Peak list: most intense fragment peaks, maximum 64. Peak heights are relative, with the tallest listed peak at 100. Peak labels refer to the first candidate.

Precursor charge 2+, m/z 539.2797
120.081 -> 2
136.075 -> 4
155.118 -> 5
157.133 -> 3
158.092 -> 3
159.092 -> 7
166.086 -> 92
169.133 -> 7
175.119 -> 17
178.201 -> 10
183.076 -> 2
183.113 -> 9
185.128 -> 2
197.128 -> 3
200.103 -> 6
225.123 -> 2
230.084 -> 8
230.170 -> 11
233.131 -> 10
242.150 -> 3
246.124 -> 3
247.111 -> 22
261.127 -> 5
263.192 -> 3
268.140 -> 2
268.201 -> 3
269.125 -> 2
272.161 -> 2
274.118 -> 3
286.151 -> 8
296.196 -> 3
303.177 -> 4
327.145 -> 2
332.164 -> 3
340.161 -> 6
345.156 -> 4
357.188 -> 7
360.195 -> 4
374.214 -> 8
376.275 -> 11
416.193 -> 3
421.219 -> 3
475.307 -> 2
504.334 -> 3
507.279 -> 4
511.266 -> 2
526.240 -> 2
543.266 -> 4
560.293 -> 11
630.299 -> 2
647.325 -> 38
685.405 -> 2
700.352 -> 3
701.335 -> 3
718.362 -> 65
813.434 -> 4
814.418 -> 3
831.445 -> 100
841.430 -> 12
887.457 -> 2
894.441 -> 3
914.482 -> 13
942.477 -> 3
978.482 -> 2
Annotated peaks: {"157.133": "int LA-CO", "158.092": "y1-NH3", "159.092": "Imm-W", "175.119": "y1", "183.113": "b2-CH4SO", "185.128": "int LA", "200.103": "int AQ", "233.131": "int M(+15.99)L-CO", "246.124": "int SW-CO", "247.111": "b2", "261.127": "int M(+15.99)L", "272.161": "int LAS", "274.118": "int SW", "286.151": "y2-NH3", "296.196": "b3-CH4SO", "303.177": "y2", "327.145": "int ASW-H2O", "332.164": "int M(+15.99)LA", "345.156": "int ASW", "357.188": "y3-NH3", "360.195": "b3", "374.214": "y3", "416.193": "int ASWA", "507.279": "precursor-CH4SO^2", "543.266": "y4-NH3", "560.293": "y4", "630.299": "y5-NH3", "647.325": "y5", "700.352": "y6-H2O", "701.335": "y6-NH3", "718.362": "y6", "813.434": "y7-H2O", "814.418": "y7-NH3", "831.445": "y7", "914.482": "y8-CH4SO", "978.482": "y8"}
Leading candidate: VM(+15.99)LASWAQR, probability 99%
Elemental formula: C47H76N14O13S
Precursor mass error: +1.1 ppm
Bonds covered: 8 of 8
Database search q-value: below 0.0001
From protein: Ribosyldihydronicotinamide dehydrogenase [quinone] (Nqo2, Q9JI75)
Residues: 203-211
Organism: Mus musculus
Observed mass: 1076.545 Da

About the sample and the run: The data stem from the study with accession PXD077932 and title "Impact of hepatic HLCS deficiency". Source organism: Mus musculus. Sample conditions: run type: fraction series; material: liver; genotype: Hlcs floxed; time: 24 h fasted; tmt mix: eGFP-injected control and iCre-injected Hlcs liver knockout; fraction: 24. The sample was digested using trypsin. Fragment spectra were generated by HCD and measured on Orbitrap Fusion Lumos.